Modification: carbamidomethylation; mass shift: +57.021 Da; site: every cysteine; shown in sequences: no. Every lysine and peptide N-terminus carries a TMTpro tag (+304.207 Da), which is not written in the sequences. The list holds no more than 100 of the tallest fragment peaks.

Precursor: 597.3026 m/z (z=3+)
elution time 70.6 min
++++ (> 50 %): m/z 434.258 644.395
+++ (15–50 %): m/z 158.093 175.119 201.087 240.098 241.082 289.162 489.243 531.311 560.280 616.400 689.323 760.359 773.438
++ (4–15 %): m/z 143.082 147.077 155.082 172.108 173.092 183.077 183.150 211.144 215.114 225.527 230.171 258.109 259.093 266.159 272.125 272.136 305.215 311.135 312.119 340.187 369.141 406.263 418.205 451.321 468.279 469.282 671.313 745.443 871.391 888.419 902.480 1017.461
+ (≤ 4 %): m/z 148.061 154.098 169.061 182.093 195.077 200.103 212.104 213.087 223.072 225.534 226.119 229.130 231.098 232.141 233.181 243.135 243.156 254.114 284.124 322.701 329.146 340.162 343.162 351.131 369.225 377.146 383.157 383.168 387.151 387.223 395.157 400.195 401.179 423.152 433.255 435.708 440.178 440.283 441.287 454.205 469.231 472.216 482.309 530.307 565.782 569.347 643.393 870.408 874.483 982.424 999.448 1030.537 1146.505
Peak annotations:
y1 +R	175.119
y2 +G	232.141
y3 +G	289.162
y4 +E	418.205
y5 +A	489.243
y6 +A	560.280
y7 +E	689.323
y8 +A	760.359
y9 +Q	888.419
y10 +E	1017.461
y11 +E	1146.505
b1 +E	434.258
b2 +P	531.311
b3 +L	644.395
b4 +E	773.438
b5 +E	902.480
b6 +Q	1030.537
y1-NH3	158.093
y2-NH3	215.114
y3-NH3	272.136
y4-H2O	400.195
y4-NH3	401.179
y5-NH3	472.216
y7-H2O	671.313
y9-H2O	870.408
y9-NH3	871.391
y9-H2O^2	435.708
y10-H2O	999.448
a1	406.263
a3	616.400
a4	745.443
a5	874.483
int(AA)	143.082
int(QA-CO)	172.108
int(AE-CO)	173.092
int(AE-H2O)	183.077
int(PL-CO)	183.150
int(QA)	200.103
int(AE)	201.087
int(PL)	211.144
int(EE-CO)	231.098
int(EQ-H2O)	240.098
int(EE-H2O)	241.082
int(LE)	243.135
int(AEA-H2O)	254.114
int(EQ)	258.109
int(EE)	259.093
int(AEA)	272.125
int(EQA-H2O)	311.135
int(EQA)	329.146
int(PLE)	340.187
int(AEAA)	343.162
int(EEQ-H2O)	369.141
int(EEQ)	387.151
int(PLEE)	469.231
cleaved tag	305.215
Candidate: EPLEEQAEAAEGGR 0.99
Chemical formula: C68[13C]7H121N19[15N]2O29 | Monoisotopic mass: 1788.8815 Da | Mass error: +2.5 ppm | Backbone bonds with an ion: 13 of 13 | From protein: Myosin XVIIIa (Myo18a, A0A8I5Y6H7) | Position in protein: 692-705

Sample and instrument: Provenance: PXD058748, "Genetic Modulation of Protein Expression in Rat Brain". Derived from Rattus norvegicus. Conditions of this sample: material: whole brain. For digestion, trypsin was used. The instrument was Orbitrap Fusion, and the fragmentation method was HCD.